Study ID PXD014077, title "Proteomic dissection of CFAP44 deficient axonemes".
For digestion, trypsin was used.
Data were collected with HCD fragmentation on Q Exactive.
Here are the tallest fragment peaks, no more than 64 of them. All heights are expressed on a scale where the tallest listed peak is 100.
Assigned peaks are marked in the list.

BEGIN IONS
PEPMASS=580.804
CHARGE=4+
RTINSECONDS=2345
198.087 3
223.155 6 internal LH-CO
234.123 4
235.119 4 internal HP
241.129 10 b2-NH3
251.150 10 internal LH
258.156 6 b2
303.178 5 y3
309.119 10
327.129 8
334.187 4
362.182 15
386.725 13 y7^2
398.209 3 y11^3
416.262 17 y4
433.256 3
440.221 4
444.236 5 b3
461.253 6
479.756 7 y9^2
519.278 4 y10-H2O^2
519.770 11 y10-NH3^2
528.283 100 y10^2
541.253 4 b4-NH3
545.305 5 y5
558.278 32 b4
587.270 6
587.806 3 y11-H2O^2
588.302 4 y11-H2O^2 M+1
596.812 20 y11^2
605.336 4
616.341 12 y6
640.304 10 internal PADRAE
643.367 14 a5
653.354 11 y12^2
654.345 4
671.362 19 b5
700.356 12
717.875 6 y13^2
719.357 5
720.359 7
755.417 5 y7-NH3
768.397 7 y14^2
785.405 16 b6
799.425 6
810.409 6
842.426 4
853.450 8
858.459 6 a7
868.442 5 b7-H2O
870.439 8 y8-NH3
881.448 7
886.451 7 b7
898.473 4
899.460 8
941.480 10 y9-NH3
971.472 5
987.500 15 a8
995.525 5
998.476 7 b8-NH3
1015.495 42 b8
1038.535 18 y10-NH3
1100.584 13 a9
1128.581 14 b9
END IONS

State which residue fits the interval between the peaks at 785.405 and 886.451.
A residue mass of 101.048, that of threonine (T), matches the observed gap of 101.046.

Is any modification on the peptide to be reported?
None.

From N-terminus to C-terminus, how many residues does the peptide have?
Peptide length = 20 residues.

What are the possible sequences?
TRWNLNTELHPADRAEIGAR
Conf.: confident, 99%